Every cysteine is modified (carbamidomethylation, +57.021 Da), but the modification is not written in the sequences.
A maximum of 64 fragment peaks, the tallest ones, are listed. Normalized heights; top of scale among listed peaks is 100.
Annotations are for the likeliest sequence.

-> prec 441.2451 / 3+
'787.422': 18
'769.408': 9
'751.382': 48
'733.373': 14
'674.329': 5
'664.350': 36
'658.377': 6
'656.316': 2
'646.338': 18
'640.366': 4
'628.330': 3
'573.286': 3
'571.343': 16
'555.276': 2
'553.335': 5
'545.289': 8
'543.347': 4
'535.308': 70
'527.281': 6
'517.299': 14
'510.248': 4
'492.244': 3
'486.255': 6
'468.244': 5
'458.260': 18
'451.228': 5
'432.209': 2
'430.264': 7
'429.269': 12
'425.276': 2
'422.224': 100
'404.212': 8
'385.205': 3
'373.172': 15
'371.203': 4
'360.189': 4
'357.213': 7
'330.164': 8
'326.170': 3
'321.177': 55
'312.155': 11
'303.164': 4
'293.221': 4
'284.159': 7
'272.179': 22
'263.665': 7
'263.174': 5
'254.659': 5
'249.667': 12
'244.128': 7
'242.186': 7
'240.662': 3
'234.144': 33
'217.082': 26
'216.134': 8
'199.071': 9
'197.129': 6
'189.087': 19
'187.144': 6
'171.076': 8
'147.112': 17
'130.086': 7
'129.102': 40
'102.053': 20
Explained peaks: 147.112 y1, 234.144 y2, 321.177 y3, 422.224 y4, 535.308 y5, 664.350 y6, 751.382 y7, 242.186 b2, 357.213 b3, 458.260 b4, 571.343 b5, 658.377 b6, 787.422 b7, 129.102 y1-H2O, 130.086 y1-NH3, 216.134 y2-H2O, 303.164 y3-H2O, 404.212 y4-H2O, 517.299 y5-H2O, 646.338 y6-H2O, 733.373 y7-H2O, 553.335 b5-H2O, 640.366 b6-H2O, 769.408 b7-H2O, 385.205 b7-H2O++, 430.264 a4, 543.347 a5, 171.076 int(TS-H2O), 189.087 int(TS), 199.071 int(DT-H2O), 217.082 int(DT), 244.128 int(KD), 312.155 int(DTL-H2O), 330.164 int(DTL)
Best hit: LKDTLSELTSSK
Est. probability: 0.99
Modified residues: none
Formula: C56H100N14O22
Share of listed intensity explained: 78%
Cleavages seen: 10 of 11
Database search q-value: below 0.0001
Source protein: Uncharacterized protein (SMACR_00612, A0A8S8ZL82)
Taxon: Sordaria macrospora
Observed mass: 1320.713 Da
Termini: one end was not made by the enzyme
Residues the ladder does not order: L1-K2

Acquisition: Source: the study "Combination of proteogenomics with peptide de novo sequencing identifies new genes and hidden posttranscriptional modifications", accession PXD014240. Organism(s): Sordaria macrospora. Sample details: strain: R19027 (wild type); genotype: wild type; genome: PRJNA391581; material: mycelium; time: 7 days; medium: BMM liquid medium; method: trypsin digestion, pH 8. Cleavage enzyme: trypsin.